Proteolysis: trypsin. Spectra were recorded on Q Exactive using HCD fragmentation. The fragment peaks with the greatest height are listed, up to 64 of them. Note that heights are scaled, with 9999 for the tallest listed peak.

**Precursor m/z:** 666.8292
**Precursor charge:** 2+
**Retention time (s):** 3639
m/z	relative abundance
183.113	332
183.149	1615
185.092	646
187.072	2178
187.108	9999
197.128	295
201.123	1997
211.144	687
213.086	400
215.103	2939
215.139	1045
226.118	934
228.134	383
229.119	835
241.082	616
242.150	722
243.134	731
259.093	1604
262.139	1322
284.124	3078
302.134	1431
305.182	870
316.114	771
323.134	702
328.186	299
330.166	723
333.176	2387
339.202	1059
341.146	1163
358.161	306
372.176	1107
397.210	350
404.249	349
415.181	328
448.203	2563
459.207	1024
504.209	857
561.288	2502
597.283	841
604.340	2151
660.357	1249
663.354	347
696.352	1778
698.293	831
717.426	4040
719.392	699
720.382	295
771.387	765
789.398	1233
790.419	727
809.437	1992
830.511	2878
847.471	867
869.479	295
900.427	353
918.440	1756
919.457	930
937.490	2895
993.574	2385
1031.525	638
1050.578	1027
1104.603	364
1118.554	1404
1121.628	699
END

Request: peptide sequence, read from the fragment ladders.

The precursor is at m/z 666.8292, its charge is 2+, and its neutral mass is 1331.644 Da.

y ladder (C-terminus first), start = water + proton (19.018):
y2 262.139: +243.121 = a gap that may be D + K, or R + S (this step gives no order)
y3 333.176: +71.037 = A
y4 448.203: +115.027 = D
y5 561.288: +113.085 = L/I
y6 660.357: +99.069 = V
y7 789.398: +129.041 = E
y8 918.440: +129.042 = E
y9 1031.525: +113.085 = L/I
y10 1118.554: +87.029 = S
The last y ion falls 214.10 short of MH+, which corresponds to a gap that may be D + V (this step gives no order)

b series, reading in from the N-terminus, initial value a proton (1.007):
b2 215.103: +214.096 = a gap that may be D + V (this step gives no order)
b3 302.134: +87.031 = S

Partial sequence: <gap 214.096>SLEEVLDA<gap 243.121>. Any L could be I.

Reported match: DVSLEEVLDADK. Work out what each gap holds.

214.096 Da is DV, whose residues add up to 214.095.
243.121 Da is DK, whose residues add up to 243.122.
The peptide's calculated mass is 1331.646 Da.

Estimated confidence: secure, 99%
Explained peaks:
internal SL-H2O	183.11
internal DA	187.07
a2	187.11
internal SL	201.12
b2	215.10
internal LE-CO	215.14
internal EV	229.12
internal EE-H2O	241.08
internal LE	243.13
internal EE	259.09
y2	262.14
b3-H2O	284.12
b3	302.13
internal VLD	328.19
internal SLE	330.17
y3	333.18
internal EEV	358.16
internal LEE	372.18
b4-H2O	397.21
internal LDAD	415.18
y4	448.20
internal SLEE	459.21
y5	561.29
y6	660.36
y7-H2O	771.39
y7	789.40
y8-H2O	900.43
y8	918.44
y9	1031.53
y10	1118.55